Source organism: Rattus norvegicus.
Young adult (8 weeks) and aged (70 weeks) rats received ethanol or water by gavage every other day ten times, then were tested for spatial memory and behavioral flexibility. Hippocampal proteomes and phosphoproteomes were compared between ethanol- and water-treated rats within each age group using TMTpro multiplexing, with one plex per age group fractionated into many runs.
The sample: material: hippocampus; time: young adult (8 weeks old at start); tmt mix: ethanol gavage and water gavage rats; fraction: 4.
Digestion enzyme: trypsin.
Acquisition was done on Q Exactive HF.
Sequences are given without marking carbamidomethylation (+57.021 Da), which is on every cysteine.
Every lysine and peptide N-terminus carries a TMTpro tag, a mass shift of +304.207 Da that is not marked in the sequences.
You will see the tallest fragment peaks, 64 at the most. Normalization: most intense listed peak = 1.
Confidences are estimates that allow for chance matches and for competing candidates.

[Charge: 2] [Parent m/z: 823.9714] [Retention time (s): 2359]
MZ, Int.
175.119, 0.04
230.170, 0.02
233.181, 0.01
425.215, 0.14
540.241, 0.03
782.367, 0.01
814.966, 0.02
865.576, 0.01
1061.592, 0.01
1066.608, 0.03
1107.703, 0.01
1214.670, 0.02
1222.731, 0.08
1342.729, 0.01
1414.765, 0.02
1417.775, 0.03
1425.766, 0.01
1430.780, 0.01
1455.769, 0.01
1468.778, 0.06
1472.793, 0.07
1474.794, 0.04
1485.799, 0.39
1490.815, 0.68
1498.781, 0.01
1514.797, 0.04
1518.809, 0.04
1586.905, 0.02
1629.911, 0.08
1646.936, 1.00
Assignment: QKLEDSYR
Match confidence: 0.90
Molecular formula: C60[13C]14H121N15[15N]4O22
Monoisotopic mass: 1645.9285 Da
Mass error: -0.1 ppm
Explained intensity: 46%
Cleavages seen: 5 of 7
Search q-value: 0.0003
Measured neutral mass: 1645.928 Da
Residues whose order the peaks leave open: L3-E4, S6-Y7
Peak identities: 175.119 -> y(1), 425.215 -> y(3), 540.241 -> y(4), 782.367 -> y(6), 814.966 -> prec-H2O++, 865.576 -> b(2), 1107.703 -> b(4), 1214.670 -> y(7), 1222.731 -> b(5), 1646.936 -> prec